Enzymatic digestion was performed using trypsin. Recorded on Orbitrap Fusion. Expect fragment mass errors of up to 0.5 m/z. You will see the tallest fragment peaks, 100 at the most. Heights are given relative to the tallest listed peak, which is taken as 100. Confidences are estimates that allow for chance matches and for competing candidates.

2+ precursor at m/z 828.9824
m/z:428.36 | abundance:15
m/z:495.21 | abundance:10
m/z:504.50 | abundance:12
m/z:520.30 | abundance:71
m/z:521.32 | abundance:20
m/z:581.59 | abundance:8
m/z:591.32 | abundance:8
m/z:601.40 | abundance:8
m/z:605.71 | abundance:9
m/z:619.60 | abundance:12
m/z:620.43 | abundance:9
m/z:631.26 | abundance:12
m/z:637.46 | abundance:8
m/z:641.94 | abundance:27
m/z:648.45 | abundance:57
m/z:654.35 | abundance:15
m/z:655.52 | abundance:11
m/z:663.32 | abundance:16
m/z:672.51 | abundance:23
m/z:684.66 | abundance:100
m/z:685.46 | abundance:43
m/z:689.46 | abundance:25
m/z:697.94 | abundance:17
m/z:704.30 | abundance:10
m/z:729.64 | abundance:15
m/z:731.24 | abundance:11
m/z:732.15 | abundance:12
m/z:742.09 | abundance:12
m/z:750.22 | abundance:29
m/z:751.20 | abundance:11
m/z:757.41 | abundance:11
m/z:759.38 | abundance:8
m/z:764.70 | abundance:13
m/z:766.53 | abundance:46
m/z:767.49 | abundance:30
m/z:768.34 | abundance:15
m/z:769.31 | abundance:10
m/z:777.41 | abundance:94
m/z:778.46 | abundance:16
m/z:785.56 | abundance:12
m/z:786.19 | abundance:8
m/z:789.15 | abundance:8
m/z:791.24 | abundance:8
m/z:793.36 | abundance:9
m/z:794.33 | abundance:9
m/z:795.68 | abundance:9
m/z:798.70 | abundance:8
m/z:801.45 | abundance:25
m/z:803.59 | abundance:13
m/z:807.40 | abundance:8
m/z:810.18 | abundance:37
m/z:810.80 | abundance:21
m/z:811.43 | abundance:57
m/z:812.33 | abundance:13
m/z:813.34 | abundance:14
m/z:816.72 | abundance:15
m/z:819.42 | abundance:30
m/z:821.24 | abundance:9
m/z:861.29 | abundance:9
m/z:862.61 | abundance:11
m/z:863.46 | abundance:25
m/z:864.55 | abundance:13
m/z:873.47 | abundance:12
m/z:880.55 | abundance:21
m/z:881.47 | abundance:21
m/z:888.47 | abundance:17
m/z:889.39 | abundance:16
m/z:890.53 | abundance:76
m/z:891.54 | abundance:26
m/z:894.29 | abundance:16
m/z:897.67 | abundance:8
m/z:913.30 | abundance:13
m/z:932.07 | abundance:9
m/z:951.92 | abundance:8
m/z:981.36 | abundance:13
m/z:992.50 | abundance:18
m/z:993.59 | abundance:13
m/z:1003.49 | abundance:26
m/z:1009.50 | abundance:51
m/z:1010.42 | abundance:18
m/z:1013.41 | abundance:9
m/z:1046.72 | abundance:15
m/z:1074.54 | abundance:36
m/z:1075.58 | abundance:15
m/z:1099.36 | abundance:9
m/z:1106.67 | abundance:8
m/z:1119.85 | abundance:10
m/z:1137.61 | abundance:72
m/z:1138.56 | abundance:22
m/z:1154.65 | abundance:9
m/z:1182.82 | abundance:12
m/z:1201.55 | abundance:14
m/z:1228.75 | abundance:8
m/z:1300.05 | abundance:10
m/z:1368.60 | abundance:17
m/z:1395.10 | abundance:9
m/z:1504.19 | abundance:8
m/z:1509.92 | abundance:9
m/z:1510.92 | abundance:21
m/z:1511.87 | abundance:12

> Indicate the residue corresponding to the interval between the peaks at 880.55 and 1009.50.
The match is glutamate (E): gap 128.95, residue mass 129.04.

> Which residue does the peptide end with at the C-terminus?
Residue: lysine (K).

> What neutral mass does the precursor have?
The expression (m/z − 1.00728) × 2 evaluates to 1655.950 Da.

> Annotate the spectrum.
{"520.30": "y4", "521.32": "y4+i", "637.46": "b6-NH3", "648.45": "y5", "654.35": "b6", "759.38": "y6-H2O", "777.41": "y6", "778.46": "y6+i", "862.61": "b8-H2O", "873.47": "y7-NH3", "880.55": "b8", "890.53": "y7", "891.54": "y7+i", "1003.49": "y8", "1009.50": "b9", "1010.42": "b9+i", "1074.54": "y9", "1075.58": "y9+i", "1137.61": "b10", "1138.56": "b10+i", "1510.92": "b13", "1511.87": "b13+i"}

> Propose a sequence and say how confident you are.
LLNELALLEQPYIK (high, 99%)

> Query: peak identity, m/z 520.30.
The ion observed at m/z 520.30 is y4. It represents the last 4 residues (PYIK), charge 1+.